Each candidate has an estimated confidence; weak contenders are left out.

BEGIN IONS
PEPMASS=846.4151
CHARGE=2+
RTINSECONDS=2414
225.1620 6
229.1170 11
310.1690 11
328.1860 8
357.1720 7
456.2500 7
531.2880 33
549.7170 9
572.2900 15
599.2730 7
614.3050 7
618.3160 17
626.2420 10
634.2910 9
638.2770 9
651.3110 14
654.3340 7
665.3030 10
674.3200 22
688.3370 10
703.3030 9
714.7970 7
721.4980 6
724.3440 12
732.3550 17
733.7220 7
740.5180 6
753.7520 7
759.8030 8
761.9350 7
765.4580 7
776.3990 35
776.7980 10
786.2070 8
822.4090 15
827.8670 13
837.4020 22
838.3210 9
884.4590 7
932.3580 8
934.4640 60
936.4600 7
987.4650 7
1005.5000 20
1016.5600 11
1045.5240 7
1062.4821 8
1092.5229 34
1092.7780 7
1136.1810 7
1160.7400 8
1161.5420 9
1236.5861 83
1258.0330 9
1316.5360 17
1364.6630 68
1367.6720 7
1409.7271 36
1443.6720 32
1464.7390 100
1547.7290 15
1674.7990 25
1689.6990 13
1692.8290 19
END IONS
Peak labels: 229.1170 is b2, 328.1860 is b3, 456.2500 is b4, 531.2880 is y4, 618.3160 is y5, 674.3200 is y14-NH3++, 688.3370 is y6-NH3, 732.3550 is y15++, 776.3990 is y7, 837.4020 is prec-H2O++, 934.4640 is y9, 987.4650 is b11, 1005.5000 is y10, 1092.5229 is y11, 1161.5420 is b13, 1236.5861 is y13, 1364.6630 is y14
Peptide candidates: {"EVVQGSSASAASSPTWK": 0.99}
PTMs: none; Elemental formula: C72H114N20O27; Theoretical neutral mass: 1690.8162 Da; Error: -0.3 ppm; Share of listed intensity explained: 44%; Bonds covered: 10 of 16; From protein: Beta/gamma crystallin domain-containing protein 2 (CRYBG2, Q8N1P7); Position in protein: 479-495; Species: Homo sapiens; Measured neutral mass: 1690.816 Da

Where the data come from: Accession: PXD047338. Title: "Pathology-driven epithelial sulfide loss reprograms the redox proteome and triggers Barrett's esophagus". Sample origin: Homo sapiens. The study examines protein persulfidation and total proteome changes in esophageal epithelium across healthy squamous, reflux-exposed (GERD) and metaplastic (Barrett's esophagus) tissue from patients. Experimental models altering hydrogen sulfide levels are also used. Sample conditions: material: esophageal biopsy. The protease used was trypsin. Data acquired on timsTOF Pro 2.